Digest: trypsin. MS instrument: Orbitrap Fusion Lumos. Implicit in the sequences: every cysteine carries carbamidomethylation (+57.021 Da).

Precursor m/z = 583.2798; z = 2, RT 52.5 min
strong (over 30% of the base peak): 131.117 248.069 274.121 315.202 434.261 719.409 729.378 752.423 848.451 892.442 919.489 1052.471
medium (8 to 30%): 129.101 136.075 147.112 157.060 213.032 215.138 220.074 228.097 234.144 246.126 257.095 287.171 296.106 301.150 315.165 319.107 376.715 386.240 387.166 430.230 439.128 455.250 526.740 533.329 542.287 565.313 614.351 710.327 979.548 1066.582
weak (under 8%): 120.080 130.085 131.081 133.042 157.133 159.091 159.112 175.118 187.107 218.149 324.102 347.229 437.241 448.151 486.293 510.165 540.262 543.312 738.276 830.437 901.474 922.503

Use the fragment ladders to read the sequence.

Converting the precursor at m/z 583.2798 (2+) to neutral mass gives 1164.545 Da.

The y series goes from the C-terminus, and its starting value is water plus a proton (19.018):
y1 147.112: +128.094 = K
y2 218.149: +71.037 = A
y3 315.202: +97.053 = P
y4 430.230: +115.028 = D
y5 543.312: +113.082 = L/I
y6 614.351: +71.039 = A
y7 729.378: +115.027 = D
y8 892.442: +163.064 = Y
y9 1052.471: +160.029 = C(+57.02)
Remainder from the last y ion to MH+: 113.08 = L/I

The peptide ICYDALDPAK is the match, with a theoretical mass of 1164.549 Da. The mass differences alone cannot distinguish L from I.

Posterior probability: 0.99
Interpreted peaks: 892.442: y(8)+, 315.202: y(3)+, 1052.471: y(9)+, 729.378: y(7)+, 274.121: b(2)+, 614.351: y(6)+, 246.126: a(2)+, 430.230: y(4)+, 147.112: y(1)+, 136.075: immonium Y, 129.101: y(1)-H2O+, 526.740: y(9)++, 439.128: int. CYD, 543.312: y(5)+, 133.042: immonium C(cam), 218.149: y(2)+, 510.165: int. CYDA, 130.085: y(1)-NH3+
Another precursor seems to contribute: SCAEWVSLSK/2 at m/z 583.78, with 234.144: y(2)+, 248.069: b(2)+, 319.107: b(3)+, 347.229: y(3)+, 434.261: y(4)+, 448.151: b(4)+, 533.329: y(5)+, 719.409: y(6)+, 848.451: y(7)+, 919.489: y(8)+